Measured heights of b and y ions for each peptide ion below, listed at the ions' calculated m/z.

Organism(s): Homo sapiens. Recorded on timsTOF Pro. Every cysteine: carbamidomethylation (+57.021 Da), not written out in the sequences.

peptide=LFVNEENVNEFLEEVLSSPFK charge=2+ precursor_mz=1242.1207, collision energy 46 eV
391.234 | 48.36 y3
474.271 | 85.25 b4
478.266 | 23.77 y4
565.298 | 63.92 y5
603.314 | 49.17 b5
678.382 | 66.41 y6
732.356 | 100.00 b6
777.451 | 40.16 y7
846.399 | 16.39 b7
906.493 | 20.50 y8
945.468 | 79.49 b8
1035.536 | 45.90 y9
1148.620 | 61.47 y10
1188.553 | 68.85 b10
1538.774 | 64.75 y13

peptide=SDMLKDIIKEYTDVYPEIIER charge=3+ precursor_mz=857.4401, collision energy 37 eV
378.716 | 81.59 y6^2
417.246 | 83.35 y3
668.844 | 96.48 b11^2
719.368 | 100.00 b12^2
756.425 | 96.48 y6
776.882 | 71.92 b13^2
803.397 | 64.01 b7
826.416 | 48.24 b14^2
916.481 | 16.66 b8
919.488 | 98.24 y7
1044.576 | 63.13 b9

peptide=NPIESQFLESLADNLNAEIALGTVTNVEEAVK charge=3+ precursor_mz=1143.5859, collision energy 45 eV
246.181 | 93.60 y2
325.187 | 57.47 b3
446.261 | 74.46 y4
454.230 | 86.18 b4
575.304 | 53.17 y5
669.320 | 85.11 b6
674.372 | 58.50 y6
722.406 | 69.14 y14^2
786.928 | 31.91 y15^2
788.415 | 81.93 y7
816.389 | 85.11 b7
879.468 | 78.71 y17^2
889.463 | 74.46 y8
929.473 | 80.86 b8
936.010 | 100.00 y18^2
988.531 | 77.64 y9
1050.545 | 71.29 y20^2
1058.515 | 41.48 b9
1089.579 | 69.14 y10
1145.547 | 79.79 b10
1146.600 | 10.64 y11
1259.684 | 59.57 y12
1329.668 | 29.79 b12
1330.721 | 11.70 y13
1443.805 | 64.89 y14
1444.695 | 9.58 b13
1444.748 | 69.14 y27^2
1558.738 | 23.40 b14

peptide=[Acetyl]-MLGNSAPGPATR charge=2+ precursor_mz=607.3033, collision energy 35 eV
344.164 | 25.37 b3
444.257 | 20.72 y4
501.278 | 17.50 y5
598.331 | 100.00 y6
669.368 | 18.57 y7
756.400 | 16.78 y8
870.443 | 14.28 y9
927.464 | 28.93 y10

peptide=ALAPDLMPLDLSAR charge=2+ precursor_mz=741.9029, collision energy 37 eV
246.156 | 63.38 y2
446.272 | 66.94 y4
468.245 | 83.06 b5
561.299 | 38.40 y5
581.329 | 100.00 b6
674.383 | 89.31 y6
712.370 | 57.13 b7
771.436 | 62.50 y7
902.476 | 40.19 y8
1015.560 | 58.94 y9
1130.587 | 8.04 y10
1227.640 | 45.53 y11
1298.677 | 62.50 y12

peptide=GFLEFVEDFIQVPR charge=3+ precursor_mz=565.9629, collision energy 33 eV
272.172 | 100.00 y2
318.181 | 46.09 b3
371.240 | 64.55 y3
447.224 | 59.57 b4
499.299 | 58.15 y4
594.292 | 18.44 b5
612.383 | 87.94 y5
759.451 | 69.48 y6
874.478 | 60.99 y7
1003.521 | 57.47 y8
1084.499 | 35.45 b9
1102.589 | 36.18 y9